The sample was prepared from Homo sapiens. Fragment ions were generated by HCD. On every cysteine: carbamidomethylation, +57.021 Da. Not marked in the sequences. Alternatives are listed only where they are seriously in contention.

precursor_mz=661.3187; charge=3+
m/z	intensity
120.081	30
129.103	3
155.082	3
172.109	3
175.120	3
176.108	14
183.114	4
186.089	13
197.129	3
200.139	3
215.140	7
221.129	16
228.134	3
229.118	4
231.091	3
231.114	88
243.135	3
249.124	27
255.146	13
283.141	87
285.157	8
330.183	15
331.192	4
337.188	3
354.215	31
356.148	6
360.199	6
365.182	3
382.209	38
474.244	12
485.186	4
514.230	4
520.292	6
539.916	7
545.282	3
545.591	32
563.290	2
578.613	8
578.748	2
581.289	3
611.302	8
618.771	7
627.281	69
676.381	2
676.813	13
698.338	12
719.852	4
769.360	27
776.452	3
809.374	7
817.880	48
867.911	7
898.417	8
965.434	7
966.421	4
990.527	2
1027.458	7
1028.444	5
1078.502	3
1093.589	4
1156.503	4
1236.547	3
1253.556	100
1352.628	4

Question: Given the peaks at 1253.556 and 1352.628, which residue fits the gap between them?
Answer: The difference is 99.072, which corresponds to valine (V), residue mass 99.068.

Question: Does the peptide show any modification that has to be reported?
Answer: None.

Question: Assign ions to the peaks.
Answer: 175.120 -> y1, 360.199 -> y3, 474.244 -> y4, 611.302 -> y5, 698.338 -> y6, 898.417 -> y8, 1027.458 -> y9, 514.230 -> y9(2+), 1156.503 -> y10, 578.748 -> y10(2+), 1253.556 -> y11, 627.281 -> y11(2+), 1352.628 -> y12, 676.813 -> y12(2+), 817.880 -> y15(2+), 545.591 -> y15(3+), 578.613 -> y16(3+), 249.124 -> b2, 618.771 -> y11-NH3(2+), 809.374 -> y15-NH3(2+), 231.114 -> b2-H2O, 330.183 -> b3-H2O, 221.129 -> a2, 155.082 -> PG internal, 186.089 -> GQ internal, 197.129 -> VP internal, 200.139 -> QV-CO internal, 228.134 -> QV internal, 283.141 -> PGQ internal, 285.157 -> GQV internal, 356.148 -> PEE internal, 382.209 -> VPGQ internal, 485.186 -> PEEE internal, 120.081 -> imm F

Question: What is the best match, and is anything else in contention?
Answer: FTVPGQVPEEEASHNGQR (0.99)